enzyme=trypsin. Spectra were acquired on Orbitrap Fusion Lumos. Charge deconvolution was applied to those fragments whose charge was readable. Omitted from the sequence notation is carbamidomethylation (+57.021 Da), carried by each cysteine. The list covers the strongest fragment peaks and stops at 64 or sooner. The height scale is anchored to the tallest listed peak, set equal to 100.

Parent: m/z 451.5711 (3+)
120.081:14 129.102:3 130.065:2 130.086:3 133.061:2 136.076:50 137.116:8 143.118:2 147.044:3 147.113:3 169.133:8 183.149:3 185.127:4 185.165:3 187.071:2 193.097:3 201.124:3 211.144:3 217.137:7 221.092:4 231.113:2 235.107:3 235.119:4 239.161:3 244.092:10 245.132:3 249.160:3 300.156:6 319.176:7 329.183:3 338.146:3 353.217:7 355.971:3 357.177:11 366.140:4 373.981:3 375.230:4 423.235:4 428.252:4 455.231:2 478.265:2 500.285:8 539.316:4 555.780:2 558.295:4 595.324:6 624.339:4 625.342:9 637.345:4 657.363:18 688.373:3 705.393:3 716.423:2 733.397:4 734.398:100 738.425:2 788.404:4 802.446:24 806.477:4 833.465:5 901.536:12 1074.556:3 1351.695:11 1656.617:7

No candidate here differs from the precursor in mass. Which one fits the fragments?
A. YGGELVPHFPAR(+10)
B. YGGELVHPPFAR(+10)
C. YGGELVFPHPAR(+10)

A

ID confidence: 99%
Labelled peaks: 185.127 [y1 +R(+10)], 353.217 [y3 +PA], 500.285 [y4 +F], 637.345 [y5 +H], 319.176 [y5(2+)], 734.398 [y6 +P], 833.465 [y7 +V], 595.324 [y11(2+)], 221.092 [b2 +YG], 558.295 [y10-17(2+)], 193.097 [a2], 187.071 [internal GE], 235.119 [internal PH], 244.092 [internal GGE], 300.156 [internal GEL], 357.177 [internal GGEL], 120.081 [Imm-F], 136.076 [Imm-Y]